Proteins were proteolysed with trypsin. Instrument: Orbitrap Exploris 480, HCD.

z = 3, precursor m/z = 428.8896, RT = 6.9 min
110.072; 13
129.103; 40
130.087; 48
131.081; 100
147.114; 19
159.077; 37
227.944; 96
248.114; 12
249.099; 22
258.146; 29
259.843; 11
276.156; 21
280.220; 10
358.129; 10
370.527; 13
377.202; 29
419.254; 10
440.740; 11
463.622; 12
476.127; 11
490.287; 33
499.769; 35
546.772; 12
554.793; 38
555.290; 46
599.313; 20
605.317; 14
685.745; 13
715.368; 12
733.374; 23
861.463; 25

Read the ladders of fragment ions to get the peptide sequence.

With m/z 428.8896 and charge 3+, the precursor has a neutral mass of 1283.647 Da.

Series: y; read from: C-terminus; start: water plus a proton (19.018):
y1 147.114: +128.096 = K
y2 276.156: +129.042 = E
y3 377.202: +101.046 = T
y4 490.287: +113.085 = L/I
y5 605.317: +115.030 = D
y6 733.374: +128.057 = Q
y7 861.463: +128.089 = K
What remains between the final y ion and the whole peptide (MH+)? 423.19 = an open gap

Reading, N- to C-terminus: {423.19}KQDLTEK (unresolved stretches are given as masses). Each L may be isoleucine.

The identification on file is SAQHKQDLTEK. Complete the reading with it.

SAQH accounts for the 423.19 gap (calc. 423.187).
Total: 1283.647 Da calculated, 1283.647 Da from the precursor.

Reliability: very high
Peak assignments: 110.072: immonium H | 129.103: y_1-H2O | 130.087: y_1-NH3 | 131.081: a_2 | 147.114: y_1 | 159.077: b_2 | 258.146: y_2-H2O | 276.156: y_2 | 377.202: y_3 | 490.287: y_4 | 499.769: y_8^2 | 554.793: y_9-H2O^2 | 555.290: y_9-NH3^2 | 599.313: y_10^2 | 605.317: y_5 | 715.368: y_6-H2O | 733.374: y_6 | 861.463: y_7